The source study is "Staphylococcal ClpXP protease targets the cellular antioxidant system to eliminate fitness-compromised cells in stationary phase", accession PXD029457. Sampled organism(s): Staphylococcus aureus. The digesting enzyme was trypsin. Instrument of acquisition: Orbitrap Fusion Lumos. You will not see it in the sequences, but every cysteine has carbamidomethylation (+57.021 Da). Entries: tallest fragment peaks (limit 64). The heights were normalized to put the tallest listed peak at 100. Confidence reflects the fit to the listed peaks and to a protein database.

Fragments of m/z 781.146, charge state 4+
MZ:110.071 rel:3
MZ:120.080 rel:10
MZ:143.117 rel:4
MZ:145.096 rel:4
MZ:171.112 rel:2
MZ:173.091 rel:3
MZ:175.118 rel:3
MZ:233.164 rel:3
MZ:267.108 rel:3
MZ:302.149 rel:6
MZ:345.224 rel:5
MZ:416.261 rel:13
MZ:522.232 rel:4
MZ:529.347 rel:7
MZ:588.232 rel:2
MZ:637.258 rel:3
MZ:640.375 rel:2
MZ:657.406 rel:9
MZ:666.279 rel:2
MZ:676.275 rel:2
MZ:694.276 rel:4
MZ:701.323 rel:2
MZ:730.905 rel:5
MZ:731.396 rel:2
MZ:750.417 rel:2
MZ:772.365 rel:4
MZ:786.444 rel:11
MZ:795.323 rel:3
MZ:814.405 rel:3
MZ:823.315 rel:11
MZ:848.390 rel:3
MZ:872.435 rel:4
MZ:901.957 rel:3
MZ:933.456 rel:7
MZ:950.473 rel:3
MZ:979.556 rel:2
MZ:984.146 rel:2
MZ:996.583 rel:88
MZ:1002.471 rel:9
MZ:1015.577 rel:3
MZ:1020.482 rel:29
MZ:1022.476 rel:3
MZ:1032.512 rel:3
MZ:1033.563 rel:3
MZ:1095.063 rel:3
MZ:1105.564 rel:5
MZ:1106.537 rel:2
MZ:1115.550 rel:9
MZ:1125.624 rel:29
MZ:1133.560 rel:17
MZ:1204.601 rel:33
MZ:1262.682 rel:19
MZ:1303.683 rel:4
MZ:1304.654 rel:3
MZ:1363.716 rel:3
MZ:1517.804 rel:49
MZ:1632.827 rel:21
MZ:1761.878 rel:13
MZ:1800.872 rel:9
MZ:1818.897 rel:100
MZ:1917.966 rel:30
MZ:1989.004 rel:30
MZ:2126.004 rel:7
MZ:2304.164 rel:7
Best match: ATFIFTHDSIAVGEDGPTHEPIEQLAGLR (prob. 0.99)
Molecular formula: C139H213N37O45; Monoisotopic mass: 3120.5516 Da; Bonds covered: 22 of 28; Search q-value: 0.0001; Source protein: Transketolase (tkt, P66962); Position in protein: 454-482; Specificity: one end was not made by the enzyme
Assignments:
175.118 → y1
345.224 → y3
416.261 → y4
529.347 → y5
657.406 → y6
786.444 → y7
996.583 → y9
1125.624 → y10
1262.682 → y11
1363.716 → y12
730.905 → y13^2
1517.804 → y14
1632.827 → y15
1761.878 → y16
1818.897 → y17
1917.966 → y18
1989.004 → y19
1095.063 → y21^2
2304.164 → y22
814.405 → y23^3
173.091 → b2
933.456 → b8
1020.482 → b9
1133.560 → b10
1204.601 → b11
1303.683 → b12
2126.004 → b20
640.375 → y6-NH3
979.556 → y9-NH3
872.435 → y16-H2O^2
1800.872 → y17-H2O
950.473 → y18-H2O^2
302.149 → b3-H2O
1002.471 → b9-H2O
1115.550 → b10-H2O
145.096 → a2
1105.564 → a10
143.117 → int AV-CO
171.112 → int AV
267.108 → int HE
110.071 → imm. H
120.080 → imm. F